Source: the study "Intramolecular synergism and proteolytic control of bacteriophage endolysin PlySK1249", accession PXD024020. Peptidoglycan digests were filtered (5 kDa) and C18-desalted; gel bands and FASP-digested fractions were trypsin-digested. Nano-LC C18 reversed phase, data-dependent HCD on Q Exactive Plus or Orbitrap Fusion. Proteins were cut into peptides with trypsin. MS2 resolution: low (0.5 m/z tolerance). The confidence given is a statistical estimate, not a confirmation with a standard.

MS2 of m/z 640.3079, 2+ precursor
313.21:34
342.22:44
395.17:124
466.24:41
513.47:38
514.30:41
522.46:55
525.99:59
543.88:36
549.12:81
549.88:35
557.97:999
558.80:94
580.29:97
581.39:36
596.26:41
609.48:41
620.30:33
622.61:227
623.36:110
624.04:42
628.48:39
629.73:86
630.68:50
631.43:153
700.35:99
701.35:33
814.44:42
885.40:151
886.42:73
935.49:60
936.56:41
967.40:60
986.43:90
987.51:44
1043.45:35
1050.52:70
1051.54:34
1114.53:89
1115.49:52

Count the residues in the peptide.
Its length is 12 residues.

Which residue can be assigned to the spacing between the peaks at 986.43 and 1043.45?
The gap equals 57.02 and corresponds to glycine (G), which has a residue mass of 57.02.

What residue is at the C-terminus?
The residue is phenylalanine (F).

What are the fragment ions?
313.21 → b3
395.17 → y4
466.24 → y5
514.30 → b5
580.29 → y6
581.39 → y6 M+1
631.43 → precursor-18^2+
700.35 → b6
701.35 → b6 M+1
814.44 → b7
885.40 → b8
886.42 → b8 M+1
967.40 → y9
986.43 → b9
987.51 → b9 M+1
1043.45 → b10
1114.53 → b11
1115.49 → b11 M+1

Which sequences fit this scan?
QAISNWNATGAF, near certain